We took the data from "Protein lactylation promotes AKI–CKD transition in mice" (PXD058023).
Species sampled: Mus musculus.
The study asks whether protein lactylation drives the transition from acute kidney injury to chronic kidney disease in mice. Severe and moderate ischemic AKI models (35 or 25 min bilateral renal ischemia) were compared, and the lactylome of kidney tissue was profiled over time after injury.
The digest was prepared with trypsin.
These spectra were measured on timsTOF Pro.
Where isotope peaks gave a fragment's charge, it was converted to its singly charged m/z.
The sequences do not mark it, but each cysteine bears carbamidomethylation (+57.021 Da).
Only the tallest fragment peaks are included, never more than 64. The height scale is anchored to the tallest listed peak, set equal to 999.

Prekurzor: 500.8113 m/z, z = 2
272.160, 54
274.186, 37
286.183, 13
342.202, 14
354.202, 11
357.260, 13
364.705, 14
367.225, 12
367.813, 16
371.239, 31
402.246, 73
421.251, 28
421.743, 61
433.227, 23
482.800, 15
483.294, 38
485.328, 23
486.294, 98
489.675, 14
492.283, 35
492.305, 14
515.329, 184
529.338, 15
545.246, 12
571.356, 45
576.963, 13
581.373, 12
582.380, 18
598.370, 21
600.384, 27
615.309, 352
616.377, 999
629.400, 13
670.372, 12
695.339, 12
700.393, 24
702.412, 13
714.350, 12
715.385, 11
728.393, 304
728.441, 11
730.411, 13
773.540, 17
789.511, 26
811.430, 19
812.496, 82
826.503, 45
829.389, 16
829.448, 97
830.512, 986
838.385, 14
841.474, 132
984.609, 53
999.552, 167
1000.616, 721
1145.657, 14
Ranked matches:
1. GLK[+86.0368]TLQVR: probable
Modifications: hydroxyisobutyrylation on K3
Chemical formula: C44H81N13O13
Mass error: +0.4 ppm
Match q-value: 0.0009
From protein: Cystathionine gamma-lyase (Cth, Q8VCN5)
Taxon: Mus musculus
Order not fixed by the main ion series: G1-L2
Marked peaks:
272.160, 54 ?
274.186, 37 y2
286.183, 13 ?
342.202, 14 ?
354.202, 11 ?
357.260, 13 ?
364.705, 14 ?
367.225, 12 ?
367.813, 16 ?
371.239, 31 ?
402.246, 73 y3
421.251, 28 ?
421.743, 61 ?
433.227, 23 ?
482.800, 15 ?
483.294, 38 ?
485.328, 23 ?
486.294, 98 b4
489.675, 14 ?
492.283, 35 ?
492.305, 14 ?
515.329, 184 y4
529.338, 15 ?
545.246, 12 ?
571.356, 45 ?
576.963, 13 ?
581.373, 12 ?
582.380, 18 ?
598.370, 21 y5-18
600.384, 27 ?
615.309, 352 ?
616.377, 999 y5
629.400, 13 ?
670.372, 12 ?
695.339, 12 ?
700.393, 24 ?
702.412, 13 ?
714.350, 12 ?
715.385, 11 ?
728.393, 304 ?
728.441, 11 ?
730.411, 13 ?
773.540, 17 ?
789.511, 26 ?
811.430, 19 ?
812.496, 82 y6-18
826.503, 45 b7
829.389, 16 ?
829.448, 97 ?
830.512, 986 y6
838.385, 14 ?
841.474, 132 ?
984.609, 53 ?
999.552, 167 ?
1000.616, 721 prec
1145.657, 14 ?